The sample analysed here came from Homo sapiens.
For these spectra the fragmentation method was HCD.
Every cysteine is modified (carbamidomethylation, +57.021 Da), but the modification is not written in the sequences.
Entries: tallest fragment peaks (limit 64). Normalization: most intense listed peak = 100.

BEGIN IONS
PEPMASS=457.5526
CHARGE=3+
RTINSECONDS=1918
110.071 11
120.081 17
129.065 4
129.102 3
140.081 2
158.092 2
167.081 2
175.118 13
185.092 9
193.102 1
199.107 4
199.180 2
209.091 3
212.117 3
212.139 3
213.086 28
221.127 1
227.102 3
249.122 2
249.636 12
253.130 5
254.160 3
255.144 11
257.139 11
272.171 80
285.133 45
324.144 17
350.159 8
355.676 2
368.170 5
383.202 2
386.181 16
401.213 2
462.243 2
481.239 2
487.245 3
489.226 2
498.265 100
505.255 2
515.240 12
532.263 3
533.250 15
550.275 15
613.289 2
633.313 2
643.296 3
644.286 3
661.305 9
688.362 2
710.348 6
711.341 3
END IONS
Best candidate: HFTFQPDPEPR
Reliability: 99%
Alternatives: none
Elemental formula: C63H87N17O18
Calculated mass: 1369.6415 Da
Intensity explained: 85%
Backbone bonds with an ion: 9 of 10
Residues the ladder does not order: H1-F2
Assigned peaks: 110.071 -> immonium H, 120.081 -> immonium F, 158.092 -> y(1)-NH3, 175.118 -> y(1), 185.092 -> int. PD-CO, 199.107 -> int. PE-CO, 209.091 -> int. PE-H2O, 213.086 -> int. PD, 221.127 -> int. FT-CO, 227.102 -> int. PE, 249.122 -> int. FT, 249.636 -> y(4)++, 254.160 -> y(2)-H2O, 255.144 -> y(2)-NH3, 257.139 -> a(2), 272.171 -> y(2), 285.133 -> b(2), 355.676 -> y(6)++, 368.170 -> b(3)-H2O, 383.202 -> y(3)-H2O, 386.181 -> b(3), 401.213 -> y(3), 481.239 -> y(4)-NH3, 498.265 -> y(4), 505.255 -> a(4), 515.240 -> b(4)-H2O, 533.250 -> b(4), 613.289 -> y(5), 633.313 -> a(5), 643.296 -> b(5)-H2O, 644.286 -> b(5)-NH3, 661.305 -> b(5), 710.348 -> y(6)